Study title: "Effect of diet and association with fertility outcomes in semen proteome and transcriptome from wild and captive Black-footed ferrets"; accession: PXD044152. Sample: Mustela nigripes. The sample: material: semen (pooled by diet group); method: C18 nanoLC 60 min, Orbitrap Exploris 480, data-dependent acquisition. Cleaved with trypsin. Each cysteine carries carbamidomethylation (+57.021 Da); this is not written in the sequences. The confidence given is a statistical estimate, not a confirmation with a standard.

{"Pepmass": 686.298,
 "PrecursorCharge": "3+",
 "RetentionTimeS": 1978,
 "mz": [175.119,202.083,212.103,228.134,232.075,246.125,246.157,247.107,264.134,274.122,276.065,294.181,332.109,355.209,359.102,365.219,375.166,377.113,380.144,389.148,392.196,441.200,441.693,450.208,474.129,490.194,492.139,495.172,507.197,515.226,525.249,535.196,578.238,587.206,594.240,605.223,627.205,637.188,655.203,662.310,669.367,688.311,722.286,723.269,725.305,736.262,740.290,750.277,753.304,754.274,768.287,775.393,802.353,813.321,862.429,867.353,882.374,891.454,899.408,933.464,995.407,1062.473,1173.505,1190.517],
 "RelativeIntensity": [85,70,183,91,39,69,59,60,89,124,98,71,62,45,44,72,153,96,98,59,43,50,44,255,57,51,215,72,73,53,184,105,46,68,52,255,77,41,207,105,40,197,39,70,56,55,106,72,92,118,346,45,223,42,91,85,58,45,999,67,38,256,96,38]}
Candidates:
#1 ICDTDYVQYPNYCAFK (high)
Chemical formula: C92H129N21O29S2; Theoretical neutral mass: 2055.8706 Da; Precursor neutral mass: 2055.872 Da
Matched peaks:
899.41,y7
768.29,b6
1062.47,y8
605.22,b5
450.21,y7^2
802.35,y6
492.14,int(CDTD)
688.31,y5
525.25,y4
212.10,int(PN)
375.17,int(YPN)
274.12,b2
740.29,a6
535.20,int(PNYC)
380.14,int(TDY)
276.07,int(CD)
377.11,int(CDT)
1173.51,y9-17
753.30,int(PNYCAF)
228.13,int(VQ)
867.35,b7
365.22,y3
750.28,b6-18
495.17,int(DTDY)
294.18,y2
246.13,a2
587.21,b5-18
332.11,int(DTD)
389.15,b3
882.37,y7-17
490.19,b4
441.69,y7-17^2
359.10,int(CDT-18)
232.08,int(CA)
995.41,b8
1190.52,y9